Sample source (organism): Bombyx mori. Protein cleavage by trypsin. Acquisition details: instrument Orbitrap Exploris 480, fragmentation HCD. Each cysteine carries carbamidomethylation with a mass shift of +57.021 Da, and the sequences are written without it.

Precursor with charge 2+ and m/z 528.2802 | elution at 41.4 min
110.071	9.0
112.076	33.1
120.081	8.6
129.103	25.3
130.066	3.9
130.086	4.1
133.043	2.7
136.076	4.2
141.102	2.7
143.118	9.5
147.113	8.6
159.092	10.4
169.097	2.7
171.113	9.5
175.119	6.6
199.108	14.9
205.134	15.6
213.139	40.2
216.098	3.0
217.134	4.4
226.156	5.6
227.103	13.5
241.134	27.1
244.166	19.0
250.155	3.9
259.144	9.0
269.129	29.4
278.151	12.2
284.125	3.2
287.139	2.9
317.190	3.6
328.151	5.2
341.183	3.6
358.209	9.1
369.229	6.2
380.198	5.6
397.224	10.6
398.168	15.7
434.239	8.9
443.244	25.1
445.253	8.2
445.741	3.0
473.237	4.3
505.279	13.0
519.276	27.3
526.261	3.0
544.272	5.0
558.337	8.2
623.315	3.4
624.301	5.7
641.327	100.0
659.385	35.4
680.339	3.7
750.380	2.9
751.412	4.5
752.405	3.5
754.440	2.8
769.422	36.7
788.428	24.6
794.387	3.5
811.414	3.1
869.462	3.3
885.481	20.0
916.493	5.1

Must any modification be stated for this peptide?
Yes. Modification list: acetylation on the N-terminus.

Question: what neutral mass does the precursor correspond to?
A neutral mass of 1054.546 Da follows from (m/z − 1.00728) × 2.

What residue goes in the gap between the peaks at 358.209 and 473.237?
The gap amounts to 115.028; the matching residue is aspartate (D) at residue mass 115.027.

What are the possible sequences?
  (+42.01)-PFKPADNPK	99%

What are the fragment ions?
y1 = 147.113, y2 = 244.166, y3 = 358.209, y4 = 473.237, y5 = 544.272, y6 = 641.327, y7 = 769.422, y8 = 916.493, b2 = 287.139, y1-H2O = 129.103, y1-NH3 = 130.086, y2-H2O = 226.156, y3-NH3 = 341.183, y5-H2O = 526.261, y6-H2O = 623.315, y6-NH3 = 624.301, y7-H2O = 751.412, b2-H2O = 269.129, b3-H2O = 397.224, b6-H2O = 680.339, b7-H2O = 794.387, a1 = 112.076, a2 = 259.144, parent-H2O 2+ = 519.276, int. PA-CO = 141.102, int. PA = 169.097, int. PAD = 284.125, int. PADN = 398.168, imm(F) = 120.081
Another precursor seems to contribute: VAPETLQAAR, 2+, precursor 528.30. Ions: b2 = 171.113, y1 = 175.119, y4 = 445.253, y5 = 558.337, y6 = 659.385, y7 = 788.428, y8 = 885.481